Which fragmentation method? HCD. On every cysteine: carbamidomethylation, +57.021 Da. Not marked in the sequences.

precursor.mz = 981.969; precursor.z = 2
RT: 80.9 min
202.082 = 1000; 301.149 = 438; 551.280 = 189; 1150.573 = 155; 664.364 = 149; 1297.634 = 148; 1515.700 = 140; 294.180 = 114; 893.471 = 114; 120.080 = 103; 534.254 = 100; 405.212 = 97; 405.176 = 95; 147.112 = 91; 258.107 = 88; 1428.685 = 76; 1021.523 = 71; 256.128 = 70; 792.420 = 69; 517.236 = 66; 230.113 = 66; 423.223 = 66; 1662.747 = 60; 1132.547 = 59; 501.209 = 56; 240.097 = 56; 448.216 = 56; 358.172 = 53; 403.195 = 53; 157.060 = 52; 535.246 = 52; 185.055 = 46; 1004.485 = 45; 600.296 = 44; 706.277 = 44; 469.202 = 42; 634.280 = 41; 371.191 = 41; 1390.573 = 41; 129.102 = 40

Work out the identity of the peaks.
147.112,y1
294.180,y2
423.223,y3
551.280,y4
664.364,y5
792.420,y6
893.471,y7
1021.523,y8
1150.573,y9
1297.634,y10
1428.685,y11
1515.700,y12
202.082,b2
301.149,b3
448.216,b4
535.246,b5
129.102,y1-H2O
405.212,y3-H2O
534.254,y4-NH3
1132.547,y9-H2O
185.055,b2-NH3
517.236,b5-H2O
230.113,internal QT
240.097,internal EQ-H2O
258.107,internal EQ
358.172,internal QTQ
371.191,internal IQE
405.176,internal FEQ
120.080,Imm-F

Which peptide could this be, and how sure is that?
SNVFSMFEQTQIQEFK 99%

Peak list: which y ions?
y1, y2, y3, y4, y5, y6, y7, y8, y9, y10, y11 and y12.